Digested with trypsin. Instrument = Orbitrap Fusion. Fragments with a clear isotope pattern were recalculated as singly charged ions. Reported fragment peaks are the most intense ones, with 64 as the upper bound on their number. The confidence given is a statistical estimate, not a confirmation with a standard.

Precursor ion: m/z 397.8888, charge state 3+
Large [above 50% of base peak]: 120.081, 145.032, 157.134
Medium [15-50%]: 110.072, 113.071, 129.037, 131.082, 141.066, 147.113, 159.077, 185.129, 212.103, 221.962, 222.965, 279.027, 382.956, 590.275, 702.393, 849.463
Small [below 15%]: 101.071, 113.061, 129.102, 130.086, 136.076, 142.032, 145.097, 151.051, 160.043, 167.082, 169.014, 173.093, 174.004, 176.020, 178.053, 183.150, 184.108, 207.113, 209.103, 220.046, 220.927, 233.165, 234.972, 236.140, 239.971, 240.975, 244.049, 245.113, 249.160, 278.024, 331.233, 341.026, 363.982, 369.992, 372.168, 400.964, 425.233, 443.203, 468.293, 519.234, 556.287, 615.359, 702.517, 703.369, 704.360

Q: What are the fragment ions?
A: y1 = 147.113 | y3 = 331.233 | y4 = 468.293 | y5 = 615.359 | y6 = 702.393 | y7 = 849.463 | y7++ = 425.233 | b2 = 159.077 | y1-H2O = 129.102 | y1-NH3 = 130.086 | b2-H2O = 141.066 | b3-H2O = 212.103 | a2 = 131.082 | SFH internal = 372.168 | SFHA internal = 443.203 | FSFH internal = 519.234 | Imm-H = 110.072 | Imm-F = 120.081

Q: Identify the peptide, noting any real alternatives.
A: GTAIFSFHAIK
Certainty: 99%

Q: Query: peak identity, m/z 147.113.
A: The ion y1 accounts for m/z 147.113: the last residue (K), charge 1+.

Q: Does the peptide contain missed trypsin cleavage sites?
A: There are none.

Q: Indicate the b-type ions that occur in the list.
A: b2.